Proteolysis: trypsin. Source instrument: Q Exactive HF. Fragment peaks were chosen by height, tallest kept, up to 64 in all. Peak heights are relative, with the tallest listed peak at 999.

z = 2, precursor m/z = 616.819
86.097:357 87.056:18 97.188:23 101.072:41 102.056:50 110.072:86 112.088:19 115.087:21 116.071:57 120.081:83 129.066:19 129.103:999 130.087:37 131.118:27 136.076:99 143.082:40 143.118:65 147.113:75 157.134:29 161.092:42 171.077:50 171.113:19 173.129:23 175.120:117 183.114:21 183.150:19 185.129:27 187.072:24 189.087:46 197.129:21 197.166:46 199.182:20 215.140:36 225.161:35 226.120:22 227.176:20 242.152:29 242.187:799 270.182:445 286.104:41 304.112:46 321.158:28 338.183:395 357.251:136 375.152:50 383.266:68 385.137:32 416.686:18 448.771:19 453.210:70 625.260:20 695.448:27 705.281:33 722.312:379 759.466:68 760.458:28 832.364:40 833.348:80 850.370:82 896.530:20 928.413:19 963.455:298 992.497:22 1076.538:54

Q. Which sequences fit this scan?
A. (cam)-VLLQPGDDYR
Certainty: 0.85
Next best: none of these, probability 0.15

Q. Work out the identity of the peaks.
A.
mz,ion
175.12,y1
338.18,y2
453.21,y3
625.26,y5
722.31,y6
850.37,y7
963.46,y8
1076.54,y9
270.18,b2
383.27,b3
321.16,y2-NH3
705.28,y6-NH3
832.36,y7-H2O
833.35,y7-NH3
416.69,y7-H2O²⁺
129.10,a1
242.19,a2
199.18,int LL-CO
226.12,int QP
227.18,int LL
242.15,int LQ
385.14,int PGDD
86.10,L/I immonium
101.07,Q immonium
112.09,R-NH3 immonium
136.08,Y immonium

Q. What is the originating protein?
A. Vitellogenin B (A0A4Y5R7W2, Locusta migratoria), residues 1186 to 1195.